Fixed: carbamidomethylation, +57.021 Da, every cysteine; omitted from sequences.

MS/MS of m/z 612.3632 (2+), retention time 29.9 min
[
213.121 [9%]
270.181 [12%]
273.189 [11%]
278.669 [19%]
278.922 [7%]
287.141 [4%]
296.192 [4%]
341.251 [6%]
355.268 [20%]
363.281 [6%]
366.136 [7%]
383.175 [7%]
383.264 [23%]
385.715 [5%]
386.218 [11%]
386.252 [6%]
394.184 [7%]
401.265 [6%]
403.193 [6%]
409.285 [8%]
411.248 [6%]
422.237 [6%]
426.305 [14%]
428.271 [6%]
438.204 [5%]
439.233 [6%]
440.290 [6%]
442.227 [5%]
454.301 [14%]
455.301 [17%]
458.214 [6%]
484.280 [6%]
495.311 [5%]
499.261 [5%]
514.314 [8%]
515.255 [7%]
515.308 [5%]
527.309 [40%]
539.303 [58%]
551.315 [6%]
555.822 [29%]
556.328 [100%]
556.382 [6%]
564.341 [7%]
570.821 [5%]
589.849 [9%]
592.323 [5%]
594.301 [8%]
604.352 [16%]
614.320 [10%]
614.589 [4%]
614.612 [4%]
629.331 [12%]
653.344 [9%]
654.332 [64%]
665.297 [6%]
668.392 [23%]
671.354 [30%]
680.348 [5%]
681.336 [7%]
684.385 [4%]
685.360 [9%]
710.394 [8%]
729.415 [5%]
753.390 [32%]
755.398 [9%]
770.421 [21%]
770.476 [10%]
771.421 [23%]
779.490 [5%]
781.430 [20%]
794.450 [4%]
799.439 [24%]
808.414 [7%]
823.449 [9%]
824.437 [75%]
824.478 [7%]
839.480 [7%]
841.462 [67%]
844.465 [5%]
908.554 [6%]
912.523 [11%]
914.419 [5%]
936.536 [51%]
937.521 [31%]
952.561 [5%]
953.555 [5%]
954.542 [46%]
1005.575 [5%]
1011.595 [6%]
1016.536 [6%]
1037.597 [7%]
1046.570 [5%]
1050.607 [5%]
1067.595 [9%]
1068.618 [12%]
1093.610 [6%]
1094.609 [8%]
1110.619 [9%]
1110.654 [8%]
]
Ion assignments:
428.271 y3
556.328 y4
671.354 y5
770.421 y6
385.715 y6^2
841.462 y7
954.542 y8
527.309 y9^2
1110.619 y10
555.822 y10^2
270.181 b3
383.264 b4
454.301 b5
668.392 b7
952.561 b9
411.248 y3-17
539.303 y4-17
653.344 y5-18
654.332 y5-17
753.390 y6-17
823.449 y7-18
824.437 y7-17
936.536 y8-18
937.521 y8-17
1093.610 y10-17
355.268 a4
426.305 a5
499.261 internal VDQR
Call: IGVIAVDQRPR [almost certain]
Share of listed intensity explained: 59%
Backbone bonds with an ion: 9 of 10
Order taken from the database: P10-R11

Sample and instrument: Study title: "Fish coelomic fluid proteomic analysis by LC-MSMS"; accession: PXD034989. Digest: trypsin. Recorded on timsTOF Pro.